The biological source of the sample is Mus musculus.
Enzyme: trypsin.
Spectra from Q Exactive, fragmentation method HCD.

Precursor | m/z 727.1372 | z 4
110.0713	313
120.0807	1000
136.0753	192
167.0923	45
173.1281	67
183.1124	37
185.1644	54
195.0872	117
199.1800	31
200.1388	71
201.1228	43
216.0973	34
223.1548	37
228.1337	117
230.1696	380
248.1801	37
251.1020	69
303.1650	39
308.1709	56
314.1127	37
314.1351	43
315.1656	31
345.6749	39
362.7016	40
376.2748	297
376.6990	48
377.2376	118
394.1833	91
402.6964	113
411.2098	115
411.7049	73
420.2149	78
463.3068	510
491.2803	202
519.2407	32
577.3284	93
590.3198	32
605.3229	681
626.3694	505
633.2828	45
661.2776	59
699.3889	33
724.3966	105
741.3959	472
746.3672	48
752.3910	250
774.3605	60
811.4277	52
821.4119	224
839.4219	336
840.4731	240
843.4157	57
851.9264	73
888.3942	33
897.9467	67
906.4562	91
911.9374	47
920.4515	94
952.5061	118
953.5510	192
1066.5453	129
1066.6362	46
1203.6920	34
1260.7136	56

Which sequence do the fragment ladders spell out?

Precursor record: m/z 727.1372 | charge 4+ | neutral mass 2904.520 Da.

y ions read from the C-terminal end; the starting point is water plus a proton (19.018):
y1 376.2748: +357.2570 = K(+229.16)
y2 463.3068: +87.0320 = S
y3 626.3694: +163.0626 = Y
y4 741.3959: +115.0265 = D
y6 953.5510: +212.1551 = tentatively L/I + V, order unknown
y7 1066.6362: +113.0852 = L/I
y8 1203.6920: +137.0558 = H
y9 1260.7136: +57.0216 = G
From the final y ion to the full peptide (MH+): 1644.81 = a stretch of undetermined residues

The b-ion series, read from the N-terminus, with a start of 1.007 (one proton):
b1 377.2376: +376.2303 = F with the terminal +229.16
b2 491.2803: +114.0427 = N
b3 605.3229: +114.0426 = N
b4 752.3910: +147.0681 = F
b5 839.4219: +87.0309 = S
b6 952.5061: +113.0842 = L/I
b7 1066.5453: +114.0392 = N

Given the precursor mass, the b ion at 1066.5453 and the y ion at 1260.7136 break bonds that are 579.28 apart: a stretch of undetermined residues

Result: (tmt)-FNNFSLN{579.28}GHL{212.1551}DYSK(tmt), incomplete where a mass is shown. I and L are not distinguished.

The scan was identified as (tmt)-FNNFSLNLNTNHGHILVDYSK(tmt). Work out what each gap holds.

The gap of 579.28 is LNTNH, calculated 579.277.
The gap of 212.1551 is LV, calculated 212.152.
Whole peptide: calculated 2904.529 Da, measured 2904.520.

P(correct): 0.99
Ion assignments:
| m/z | ion |
|---|---|
| 110.0713 | H immonium |
| 120.0807 | F immonium |
| 136.0753 | Y immonium |
| 167.0923 | int. HG-CO |
| 173.1281 | int. SL-CO |
| 183.1124 | int. SL-H2O |
| 195.0872 | int. HG |
| 200.1388 | int. LN-CO |
| 201.1228 | int. SL |
| 216.0973 | int. NT |
| 223.1548 | y2-H2O^2+ |
| 228.1337 | int. LN |
| 230.1696 | whole tag |
| 251.1020 | int. YS |
| 308.1709 | int. GHI |
| 315.1656 | int. SLN |
| 376.2748 | y1 |
| 377.2376 | b1 |
| 463.3068 | y2 |
| 491.2803 | b2 |
| 577.3284 | a3 |
| 605.3229 | b3 |
| 626.3694 | y3 |
| 699.3889 | y10^2+ |
| 724.3966 | a4 |
| 741.3959 | y4 |
| 752.3910 | b4 |
| 811.4277 | a5 |
| 821.4119 | b5-H2O |
| 839.4219 | b5 |
| 843.4157 | b13-NH3^2+ |
| 851.9264 | b13^2+ |
| 911.9374 | b14-NH3^2+ |
| 920.4515 | b14^2+ |
| 952.5061 | b6 |
| 953.5510 | y6 |
| 1066.5453 | b7 |
| 1066.6362 | y7 |
| 1203.6920 | y8 |
| 1260.7136 | y9 |